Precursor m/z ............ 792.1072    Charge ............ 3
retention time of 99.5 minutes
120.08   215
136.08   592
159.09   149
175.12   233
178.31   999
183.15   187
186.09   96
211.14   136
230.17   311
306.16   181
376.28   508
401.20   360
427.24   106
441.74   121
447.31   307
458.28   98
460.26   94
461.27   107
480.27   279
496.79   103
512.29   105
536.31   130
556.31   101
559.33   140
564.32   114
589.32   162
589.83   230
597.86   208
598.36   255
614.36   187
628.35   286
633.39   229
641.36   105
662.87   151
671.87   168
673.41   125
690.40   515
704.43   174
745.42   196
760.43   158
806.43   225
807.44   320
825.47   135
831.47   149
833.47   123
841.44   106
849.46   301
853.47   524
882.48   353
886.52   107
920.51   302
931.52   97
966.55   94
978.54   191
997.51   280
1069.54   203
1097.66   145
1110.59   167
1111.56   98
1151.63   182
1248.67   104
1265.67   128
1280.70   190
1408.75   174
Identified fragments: 136.08 [immonium Y] | 175.12 [y1] | 186.09 [int GAG] | 230.17 [tag ion] | 441.74 [y7(2+)] | 480.27 [b2] | 641.36 [y5-NH3] | 690.40 [b4] | 745.42 [y6] | 806.43 [b13-H2O(2+)] | 825.47 [a5] | 853.47 [b5] | 882.48 [y7] | 966.55 [b6] | 997.51 [y8] | 1110.59 [y9] | 1151.63 [b9] | 1280.70 [y11] | 1408.75 [y13]
Best match: [TMT6plex]-SYPIYIGAGLLDHSELLQR (0.99)
Modifications: a TMT 6/10/11-plex tag on the N-terminus | Monoisotopic mass: 2373.2895 Da | Mass error: +4.3 ppm | Share of listed intensity explained: 35% | Backbone bonds with an ion: 11 of 18 | Residues whose order the peaks leave open: S1-Y2, P3-I4, G7-A8, S14-Q18

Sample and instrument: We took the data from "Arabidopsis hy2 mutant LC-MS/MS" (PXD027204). The biological material was derived from Arabidopsis thaliana. The proteins were cleaved with trypsin. Acquisition details: instrument Orbitrap Fusion Lumos, fragmentation HCD.